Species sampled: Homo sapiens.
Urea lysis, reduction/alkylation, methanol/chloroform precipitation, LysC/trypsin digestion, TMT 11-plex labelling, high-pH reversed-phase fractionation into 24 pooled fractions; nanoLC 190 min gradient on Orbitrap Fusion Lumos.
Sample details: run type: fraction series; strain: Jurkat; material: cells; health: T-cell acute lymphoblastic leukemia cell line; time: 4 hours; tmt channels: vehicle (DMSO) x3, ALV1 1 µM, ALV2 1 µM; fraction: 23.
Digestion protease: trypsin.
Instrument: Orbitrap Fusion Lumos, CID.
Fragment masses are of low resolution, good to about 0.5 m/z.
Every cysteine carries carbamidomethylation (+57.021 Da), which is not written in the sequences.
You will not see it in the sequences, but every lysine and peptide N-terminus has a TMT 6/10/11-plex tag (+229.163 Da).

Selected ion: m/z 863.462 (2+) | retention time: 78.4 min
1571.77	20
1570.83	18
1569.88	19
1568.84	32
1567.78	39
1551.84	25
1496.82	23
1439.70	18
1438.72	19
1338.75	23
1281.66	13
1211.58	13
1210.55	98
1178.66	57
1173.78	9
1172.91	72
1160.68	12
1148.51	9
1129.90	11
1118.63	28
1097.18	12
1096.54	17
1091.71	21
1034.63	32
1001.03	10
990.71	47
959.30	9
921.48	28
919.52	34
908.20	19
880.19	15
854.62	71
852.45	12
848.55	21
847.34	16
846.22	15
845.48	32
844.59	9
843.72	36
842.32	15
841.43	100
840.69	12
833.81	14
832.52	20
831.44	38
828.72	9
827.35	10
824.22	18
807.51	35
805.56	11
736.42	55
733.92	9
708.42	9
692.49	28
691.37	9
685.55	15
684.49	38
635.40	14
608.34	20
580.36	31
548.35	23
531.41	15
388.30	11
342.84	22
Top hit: GTGYQAGGLGSPYLR, 99%
Elemental formula: C74[13C]4H121N20[15N]O23
Share of listed intensity explained: 43%
Protein: Uncharacterized protein C15orf39 (C15orf39, Q6ZRI6)
Residues: 312-326
Organism: Homo sapiens
Neutral mass: 1724.909 Da
Residues the ladder does not order: G1-T2, P12-Y13
What each peak is:
1571.77	20 ?
1570.83	18 ?
1569.88	19 ?
1568.84	32 ?
1567.78	39 ?
1551.84	25 b14
1496.82	23 ?
1439.70	18 ?
1438.72	19 b13
1338.75	23 y13
1281.66	13 y12
1211.58	13 ?
1210.55	98 ?
1178.66	57 b11
1173.78	9 ?
1172.91	72 ?
1160.68	12 b11-H2O
1148.51	9 ?
1129.90	11 ?
1118.63	28 y11
1097.18	12 ?
1096.54	17 ?
1091.71	21 b10
1034.63	32 b9
1001.03	10 ?
990.71	47 y10
959.30	9 ?
921.48	28 b8
919.52	34 y9
908.20	19 ?
880.19	15 ?
854.62	71 parent-H2O 2+
852.45	12 ?
848.55	21 ?
847.34	16 ?
846.22	15 ?
845.48	32 y8-NH3
844.59	9 ?
843.72	36 ?
842.32	15 ?
841.43	100 ?
840.69	12 ?
833.81	14 ?
832.52	20 ?
831.44	38 ?
828.72	9 ?
827.35	10 ?
824.22	18 ?
807.51	35 b6
805.56	11 y7
736.42	55 b5
733.92	9 ?
708.42	9 a5
692.49	28 y6
691.37	9 ?
685.55	15 ?
684.49	38 ?
635.40	14 y5
608.34	20 b4
580.36	31 a4
548.35	23 y4
531.41	15 y4-NH3
388.30	11 b2
342.84	22 ?